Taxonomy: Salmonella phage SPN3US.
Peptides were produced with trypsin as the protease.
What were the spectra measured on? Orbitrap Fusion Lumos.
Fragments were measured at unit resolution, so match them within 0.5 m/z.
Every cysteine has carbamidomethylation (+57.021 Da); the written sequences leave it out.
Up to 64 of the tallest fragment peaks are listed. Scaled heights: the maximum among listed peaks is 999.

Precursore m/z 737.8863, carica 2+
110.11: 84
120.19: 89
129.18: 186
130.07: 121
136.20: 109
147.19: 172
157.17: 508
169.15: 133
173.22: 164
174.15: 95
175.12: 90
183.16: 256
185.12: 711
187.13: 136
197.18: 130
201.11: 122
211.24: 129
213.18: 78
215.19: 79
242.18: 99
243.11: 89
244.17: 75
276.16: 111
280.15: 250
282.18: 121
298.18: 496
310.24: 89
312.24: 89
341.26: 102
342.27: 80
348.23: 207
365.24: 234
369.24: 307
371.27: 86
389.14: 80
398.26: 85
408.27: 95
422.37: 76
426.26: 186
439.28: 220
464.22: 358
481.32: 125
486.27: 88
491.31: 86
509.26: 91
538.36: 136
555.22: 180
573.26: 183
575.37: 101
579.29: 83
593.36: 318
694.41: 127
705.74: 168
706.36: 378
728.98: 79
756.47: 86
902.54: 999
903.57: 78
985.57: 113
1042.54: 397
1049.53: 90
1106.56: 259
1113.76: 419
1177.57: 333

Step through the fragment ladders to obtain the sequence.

Since the precursor at m/z 737.8863 has charge 2+, its neutral mass is 1473.758 Da.

y series, read from the C-terminus, beginning at water plus a proton (19.018):
y1 147.19: +128.17 = K/Q
y(n) 365.24: +218.05 = possibly A + F, or A + M(+15.99), or M + S
y(n) 464.22: +98.98 = V
y(n) 593.36: +129.14 = E
y(n) 706.36: +113.00 = L/I
y(n) 902.54: +196.18 = possibly P + V
y(n) 1049.53: +146.99 = a gap consistent with F, or M(+15.99)
y(n) 1106.56: +57.03 = G
y(n) 1177.57: +71.01 = A
Difference between MH+ and the last y ion: 297.20 = possibly C(+57.02) + H

From a start of one proton (1.007), the b ions read from the N-terminal end:
b2 185.12: +184.11 = possibly A + L/I, or P + S
b3 298.18: +113.06 = L/I
b4 369.24: +71.06 = A
b5 426.26: +57.02 = G
b6 573.26: +147.00 = a gap consistent with F, or M(+15.99)

That gives {184.11}LAG{147.00}{196.18}LEV{218.05}(K/Q); these steps do not settle the rest. L is written for L/I.

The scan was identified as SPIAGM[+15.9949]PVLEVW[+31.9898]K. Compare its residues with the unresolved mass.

184.11 Da is SP, whose residues add up to 184.085.
147.00 Da is M[+15.9949], whose residues add up to 147.035.
196.18 Da is PV, whose residues add up to 196.121.
218.05 Da is W[+31.9898], whose residues add up to 218.069.
The whole peptide comes to 1473.754 Da, against 1473.758 measured.

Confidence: good
Ion assignments:
147.19: y1+ +K
365.24: y2+ +W[+31.9898]
464.22: y3+ +V
593.36: y4+ +E
706.36: y5+ +L
902.54: y7+ +PV
1049.53: y8+ +M[+15.9949]
1106.56: y9+ +G
1177.57: y10+ +A
694.41: y12++ +PI
185.12: b2+ +SP
298.18: b3+ +I
369.24: b4+ +A
426.26: b5+ +G
573.26: b6+ +M[+15.9949]
129.18: y1-H2O+
280.15: b3-H2O+
408.27: b5-H2O+
555.22: b6-H2O+
157.17: a2+
341.26: a4+
398.26: a5+
728.98: precursor-H2O++
903.57: y7+ isotope